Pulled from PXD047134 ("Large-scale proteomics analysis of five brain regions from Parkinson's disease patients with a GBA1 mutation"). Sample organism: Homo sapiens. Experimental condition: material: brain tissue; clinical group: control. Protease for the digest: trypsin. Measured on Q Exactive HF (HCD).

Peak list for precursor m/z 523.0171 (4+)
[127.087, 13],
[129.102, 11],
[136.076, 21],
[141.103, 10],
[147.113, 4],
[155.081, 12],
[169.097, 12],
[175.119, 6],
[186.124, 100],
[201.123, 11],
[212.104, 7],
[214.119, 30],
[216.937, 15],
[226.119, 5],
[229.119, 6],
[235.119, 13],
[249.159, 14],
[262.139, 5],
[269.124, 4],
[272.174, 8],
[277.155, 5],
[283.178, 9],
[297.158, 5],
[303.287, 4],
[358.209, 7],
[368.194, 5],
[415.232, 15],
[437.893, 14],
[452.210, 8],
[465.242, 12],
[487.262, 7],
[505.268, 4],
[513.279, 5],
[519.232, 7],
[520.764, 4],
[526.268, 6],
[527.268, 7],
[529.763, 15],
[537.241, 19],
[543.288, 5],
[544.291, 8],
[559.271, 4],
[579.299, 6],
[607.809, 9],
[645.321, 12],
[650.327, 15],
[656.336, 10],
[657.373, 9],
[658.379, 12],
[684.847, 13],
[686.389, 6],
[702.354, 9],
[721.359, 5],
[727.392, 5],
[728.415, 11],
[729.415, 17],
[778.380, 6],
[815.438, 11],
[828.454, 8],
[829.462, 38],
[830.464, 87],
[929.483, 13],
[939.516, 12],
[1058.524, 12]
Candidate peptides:
* HPSSQLAGPGVEGGEGTQKPR, 0.99
Modifications: none | Calculated mass: 2088.0348 Da | Precursor mass error: +2.1 ppm | Matched intensity: 30% | Bond coverage: 13 of 20 | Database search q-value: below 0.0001 | Neutral mass: 2088.039 Da | Order not fixed by the main ion series: H1-P2, S3-Q5, G16-K19
Fragment ions:
| m/z | ion |
|---|---|
| 537.241 | b5 |
| 650.327 | b6 |
| 415.232 | internal GTQK |
| 529.763 | y10(2+) |
| 437.893 | y13(3+) |
| 929.483 | y9 |
| 235.119 | b2 |
| 684.847 | y14(2+) |
| 465.242 | y9(2+) |
| 1058.524 | y10 |
| 815.438 | y7 |
| 656.336 | y13(2+) |
| 607.809 | y12(2+) |
| 272.174 | y2 |
| 358.209 | internal TQK |
| 519.232 | b5-H2O |
| 212.104 | internal GPG |
| 778.380 | b8 |
| 175.119 | y1 |
| 686.389 | y6 |
| 579.299 | y11(2+) |
| 721.359 | b7 |
| 226.119 | internal AGP |
| 269.124 | b5(2+) |
| 520.764 | y10-H2O(2+) |